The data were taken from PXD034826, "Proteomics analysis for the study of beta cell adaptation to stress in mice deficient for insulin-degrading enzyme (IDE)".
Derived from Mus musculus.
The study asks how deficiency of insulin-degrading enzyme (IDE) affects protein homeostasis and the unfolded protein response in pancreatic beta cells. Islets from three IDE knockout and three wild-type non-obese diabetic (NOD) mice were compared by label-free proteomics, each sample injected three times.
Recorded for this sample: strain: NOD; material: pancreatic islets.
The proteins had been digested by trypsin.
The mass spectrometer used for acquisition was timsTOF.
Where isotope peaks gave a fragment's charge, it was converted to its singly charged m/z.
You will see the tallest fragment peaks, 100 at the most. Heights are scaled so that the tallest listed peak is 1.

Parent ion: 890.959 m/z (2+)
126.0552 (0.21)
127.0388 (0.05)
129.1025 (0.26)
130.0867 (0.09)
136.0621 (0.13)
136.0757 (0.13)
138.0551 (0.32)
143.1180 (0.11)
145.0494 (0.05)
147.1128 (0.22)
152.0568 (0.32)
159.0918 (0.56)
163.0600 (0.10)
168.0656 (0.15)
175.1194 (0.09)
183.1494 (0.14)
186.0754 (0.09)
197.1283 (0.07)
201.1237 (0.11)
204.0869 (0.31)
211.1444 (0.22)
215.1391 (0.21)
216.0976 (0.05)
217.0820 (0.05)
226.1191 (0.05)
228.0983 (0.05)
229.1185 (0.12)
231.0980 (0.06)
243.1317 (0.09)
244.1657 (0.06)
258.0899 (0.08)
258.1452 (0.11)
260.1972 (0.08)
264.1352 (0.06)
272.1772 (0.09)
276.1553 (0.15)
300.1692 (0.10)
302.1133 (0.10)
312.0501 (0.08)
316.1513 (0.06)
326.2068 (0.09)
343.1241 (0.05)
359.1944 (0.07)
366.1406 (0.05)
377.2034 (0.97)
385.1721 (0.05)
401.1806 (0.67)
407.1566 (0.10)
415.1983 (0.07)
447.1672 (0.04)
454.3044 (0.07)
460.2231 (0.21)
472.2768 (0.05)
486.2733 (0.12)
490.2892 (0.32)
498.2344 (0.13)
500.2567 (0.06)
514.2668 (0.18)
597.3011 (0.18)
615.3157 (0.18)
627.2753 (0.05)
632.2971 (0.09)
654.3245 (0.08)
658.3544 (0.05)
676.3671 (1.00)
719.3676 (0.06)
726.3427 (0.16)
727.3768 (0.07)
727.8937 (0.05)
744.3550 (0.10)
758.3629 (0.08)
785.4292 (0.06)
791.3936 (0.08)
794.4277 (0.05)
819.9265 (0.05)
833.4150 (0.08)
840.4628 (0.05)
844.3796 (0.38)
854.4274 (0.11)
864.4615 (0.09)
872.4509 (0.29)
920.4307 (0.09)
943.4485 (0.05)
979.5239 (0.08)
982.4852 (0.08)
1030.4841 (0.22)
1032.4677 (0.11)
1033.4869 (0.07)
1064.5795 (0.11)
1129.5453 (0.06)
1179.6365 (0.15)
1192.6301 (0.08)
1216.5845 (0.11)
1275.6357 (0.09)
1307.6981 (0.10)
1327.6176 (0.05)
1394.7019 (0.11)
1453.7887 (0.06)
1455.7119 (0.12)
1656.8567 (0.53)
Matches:
1. LDSSAGASLSSDHVKPLP 0.90
Theoretical neutral mass: 1779.9003 Da; Bonds covered: 7 of 17; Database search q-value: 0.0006
Labelled peaks: y3 326.2068, y4 454.3044, y9 979.5239, y11 1179.6365, y13 1307.6981, b2 229.1185, b3 316.1513, b14 1327.6176, b15 1455.7119, y2-18 211.1444, b4-18 385.1721, a2 201.1237